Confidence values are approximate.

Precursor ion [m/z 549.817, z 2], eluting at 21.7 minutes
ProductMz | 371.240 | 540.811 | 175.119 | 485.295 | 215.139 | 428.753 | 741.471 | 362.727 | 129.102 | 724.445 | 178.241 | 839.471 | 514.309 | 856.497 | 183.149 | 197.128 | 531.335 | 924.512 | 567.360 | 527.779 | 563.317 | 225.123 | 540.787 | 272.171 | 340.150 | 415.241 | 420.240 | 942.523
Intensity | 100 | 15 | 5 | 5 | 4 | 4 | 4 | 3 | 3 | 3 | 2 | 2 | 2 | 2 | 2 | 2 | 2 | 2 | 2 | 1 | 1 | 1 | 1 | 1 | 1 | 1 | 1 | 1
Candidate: ELDPIVTRR [low] or EIDPIVTRR [low]
Leucine and isoleucine cannot be told apart here.
Neutral mass: 1097.619 Da
Matched peaks, taking the likeliest candidate:
y1: 175.119
y4: 531.335
y6: 741.471
y6++: 371.240
y7: 856.497
y7++: 428.753
y8++: 485.295
b8: 924.512
y3-NH3: 415.241
y4-NH3: 514.309
y6-NH3: 724.445
y6-NH3++: 362.727
y7-NH3: 839.471
y7-NH3++: 420.240
b2-H2O: 225.123
b3-H2O: 340.150
a2: 215.139
prec-H2O++: 540.811
int. PIVTR: 567.360

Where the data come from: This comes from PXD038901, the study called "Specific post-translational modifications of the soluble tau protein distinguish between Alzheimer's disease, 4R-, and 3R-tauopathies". Sampled organism(s): Homo sapiens. Conditions of this sample: material: post mortem brain cortex. The sample was digested using trypsin. For these measurements the instrument was Orbitrap Fusion Lumos and fragmentation was done by HCD.